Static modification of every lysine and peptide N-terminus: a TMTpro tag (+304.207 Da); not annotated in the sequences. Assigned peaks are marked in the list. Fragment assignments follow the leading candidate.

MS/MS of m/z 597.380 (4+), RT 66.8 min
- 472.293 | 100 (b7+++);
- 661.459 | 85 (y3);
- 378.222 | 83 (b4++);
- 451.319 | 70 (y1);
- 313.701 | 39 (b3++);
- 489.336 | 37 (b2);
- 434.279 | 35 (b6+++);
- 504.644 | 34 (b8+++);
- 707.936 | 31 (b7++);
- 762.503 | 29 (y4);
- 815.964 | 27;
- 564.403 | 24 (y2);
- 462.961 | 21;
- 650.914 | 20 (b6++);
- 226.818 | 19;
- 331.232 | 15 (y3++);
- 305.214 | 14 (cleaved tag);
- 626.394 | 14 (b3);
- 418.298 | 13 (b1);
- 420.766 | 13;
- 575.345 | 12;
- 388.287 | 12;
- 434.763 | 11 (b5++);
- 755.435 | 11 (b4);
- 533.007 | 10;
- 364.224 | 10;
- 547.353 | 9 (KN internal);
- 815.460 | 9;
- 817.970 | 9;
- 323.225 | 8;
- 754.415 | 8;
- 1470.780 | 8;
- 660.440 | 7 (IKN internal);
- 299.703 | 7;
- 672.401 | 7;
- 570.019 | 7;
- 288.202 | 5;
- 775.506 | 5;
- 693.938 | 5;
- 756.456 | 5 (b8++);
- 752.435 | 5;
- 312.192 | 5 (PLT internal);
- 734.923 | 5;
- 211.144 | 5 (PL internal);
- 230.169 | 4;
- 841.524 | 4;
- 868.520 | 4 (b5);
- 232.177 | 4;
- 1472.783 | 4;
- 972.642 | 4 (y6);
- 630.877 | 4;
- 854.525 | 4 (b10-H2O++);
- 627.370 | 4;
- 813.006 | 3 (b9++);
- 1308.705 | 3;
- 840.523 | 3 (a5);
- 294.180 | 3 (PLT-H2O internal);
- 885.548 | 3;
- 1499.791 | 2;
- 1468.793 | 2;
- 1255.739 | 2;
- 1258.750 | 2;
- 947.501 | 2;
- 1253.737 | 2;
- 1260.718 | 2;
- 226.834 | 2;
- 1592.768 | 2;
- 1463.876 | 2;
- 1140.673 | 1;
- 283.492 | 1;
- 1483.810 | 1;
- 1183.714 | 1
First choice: IAHEIKNPLTPIK [99%]
Modified residues: only the fixed ones; Molecular formula: C92[13C]21H191N21[15N]6O27; Calculated mass: 2385.4929 Da; Cleavages seen: 12 of 12; Taxon: Bdellovibrio bacteriovorus; Neutral mass: 2385.491 Da; Order not fixed by the main ion series: none

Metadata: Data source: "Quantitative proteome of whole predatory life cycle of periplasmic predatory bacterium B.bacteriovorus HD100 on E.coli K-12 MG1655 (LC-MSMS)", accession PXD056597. The analysed material came from Bdellovibrio bacteriovorus HD100. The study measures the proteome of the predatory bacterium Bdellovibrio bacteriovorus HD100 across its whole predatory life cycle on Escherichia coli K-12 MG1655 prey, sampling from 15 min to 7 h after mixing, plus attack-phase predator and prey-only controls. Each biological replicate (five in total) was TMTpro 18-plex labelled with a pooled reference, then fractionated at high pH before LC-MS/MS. Experimental condition: strain: HD100 and K-12 MG1655; material: cell pellet; genotype: wild type; medium: Ca/HEPES buffer. The protease used was trypsin. Tandem mass spectra were obtained on Orbitrap Fusion Lumos.